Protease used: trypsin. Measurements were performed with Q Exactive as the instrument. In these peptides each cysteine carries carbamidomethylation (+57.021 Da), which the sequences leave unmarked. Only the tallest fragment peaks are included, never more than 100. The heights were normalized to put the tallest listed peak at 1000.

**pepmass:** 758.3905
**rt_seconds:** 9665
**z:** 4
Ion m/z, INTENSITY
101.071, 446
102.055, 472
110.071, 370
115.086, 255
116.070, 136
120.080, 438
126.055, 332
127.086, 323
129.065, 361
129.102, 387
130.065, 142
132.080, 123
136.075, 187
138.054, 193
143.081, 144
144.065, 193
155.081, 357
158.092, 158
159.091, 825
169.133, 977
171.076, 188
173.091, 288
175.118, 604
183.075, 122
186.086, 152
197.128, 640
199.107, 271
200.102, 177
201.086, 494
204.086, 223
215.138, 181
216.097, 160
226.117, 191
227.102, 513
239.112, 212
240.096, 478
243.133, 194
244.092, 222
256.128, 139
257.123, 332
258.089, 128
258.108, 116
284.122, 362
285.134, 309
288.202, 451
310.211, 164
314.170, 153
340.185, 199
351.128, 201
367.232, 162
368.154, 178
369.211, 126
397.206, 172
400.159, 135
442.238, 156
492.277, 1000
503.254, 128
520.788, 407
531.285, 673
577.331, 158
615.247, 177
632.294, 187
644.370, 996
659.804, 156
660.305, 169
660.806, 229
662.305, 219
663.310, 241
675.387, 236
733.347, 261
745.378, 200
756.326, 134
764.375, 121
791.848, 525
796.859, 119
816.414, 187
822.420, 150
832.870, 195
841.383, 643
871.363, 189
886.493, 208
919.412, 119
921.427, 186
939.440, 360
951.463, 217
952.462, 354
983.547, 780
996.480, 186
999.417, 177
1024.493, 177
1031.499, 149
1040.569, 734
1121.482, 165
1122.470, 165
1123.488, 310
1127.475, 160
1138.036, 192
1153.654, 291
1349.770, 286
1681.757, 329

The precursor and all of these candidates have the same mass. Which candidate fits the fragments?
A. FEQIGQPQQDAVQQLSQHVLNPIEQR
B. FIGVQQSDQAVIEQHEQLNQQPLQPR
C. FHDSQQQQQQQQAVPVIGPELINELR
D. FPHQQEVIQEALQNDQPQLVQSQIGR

C.

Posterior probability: 0.99
What each peak is:
* 101.07 = imm(Q)
* 102.06 = imm(E)
* 110.07 = imm(H)
* 120.08 = imm(F)
* 158.09 = y1-NH3
* 175.12 = y1
* 284.12 = internal GPE
* 285.13 = b2
* 288.20 = y2
* 310.21 = internal PVI
* 340.19 = internal PEL
* 367.23 = internal AVPV
* 397.21 = internal IGPE
* 400.16 = b3
* 492.28 = y8^2
* 520.79 = y9^2
* 531.29 = y4
* 577.33 = y10^2
* 615.25 = b5
* 644.37 = y5
* 675.39 = y12^2
* 756.33 = b12^2
* 791.85 = b13^2
* 832.87 = b14-NH3^2
* 841.38 = b14^2
* 871.36 = b7
* 886.49 = y7
* 939.44 = b16^2
* 983.55 = y8
* 999.42 = b8
* 1024.49 = b18^2
* 1040.57 = y9
* 1127.48 = b9
* 1153.65 = y10
* 1349.77 = y12
* 1681.76 = b14
Probably co-isolated: AQILEAEKDEISQALEQAER, 3+, precursor 757.72. Ions: b2 200.10, y4 503.25, y5 632.29, y6 745.38, y7 816.41, y9 1031.50